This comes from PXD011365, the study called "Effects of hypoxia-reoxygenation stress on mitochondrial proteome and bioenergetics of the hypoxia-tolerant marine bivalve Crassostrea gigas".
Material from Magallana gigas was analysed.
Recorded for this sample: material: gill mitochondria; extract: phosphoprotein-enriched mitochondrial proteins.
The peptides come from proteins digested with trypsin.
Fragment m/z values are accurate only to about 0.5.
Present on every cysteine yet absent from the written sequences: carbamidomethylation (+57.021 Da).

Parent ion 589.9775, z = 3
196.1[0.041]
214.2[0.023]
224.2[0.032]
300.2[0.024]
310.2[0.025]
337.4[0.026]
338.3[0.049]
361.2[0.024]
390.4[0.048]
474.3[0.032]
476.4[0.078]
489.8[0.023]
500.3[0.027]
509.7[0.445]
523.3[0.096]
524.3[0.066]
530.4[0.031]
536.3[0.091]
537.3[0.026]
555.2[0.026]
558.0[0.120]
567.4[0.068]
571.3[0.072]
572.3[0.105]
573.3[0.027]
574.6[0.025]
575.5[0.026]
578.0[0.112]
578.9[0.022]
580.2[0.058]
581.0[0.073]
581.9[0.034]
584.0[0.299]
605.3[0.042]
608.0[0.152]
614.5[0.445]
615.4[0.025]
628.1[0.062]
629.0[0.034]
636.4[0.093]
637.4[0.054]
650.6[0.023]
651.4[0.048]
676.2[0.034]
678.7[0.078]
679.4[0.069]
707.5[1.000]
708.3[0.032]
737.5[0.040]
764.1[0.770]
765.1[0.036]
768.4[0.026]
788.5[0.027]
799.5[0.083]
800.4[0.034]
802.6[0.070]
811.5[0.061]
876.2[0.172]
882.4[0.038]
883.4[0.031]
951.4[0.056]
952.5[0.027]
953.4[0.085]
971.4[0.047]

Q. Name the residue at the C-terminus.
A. Lysine, symbol K.

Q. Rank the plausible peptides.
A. {"QLLGELYGDKDFLEK": 0.99}

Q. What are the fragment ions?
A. 536.3 -> y4+; 651.4 -> y5+; 951.4 -> y8+; 476.4 -> y8++; 558.0 -> y9++; 614.5 -> y10++; 707.5 -> y12++; 764.1 -> y13++; 509.7 -> y13+++; 224.2 -> b2-H2O+; 523.3 -> b5-H2O+; 636.4 -> b6-H2O+; 799.5 -> b7-H2O+; 608.0 -> b11-H2O++; 214.2 -> a2+; 584.0 -> p-H2O+++; 537.3 -> y4+ iso1; 952.5 -> y8+ iso1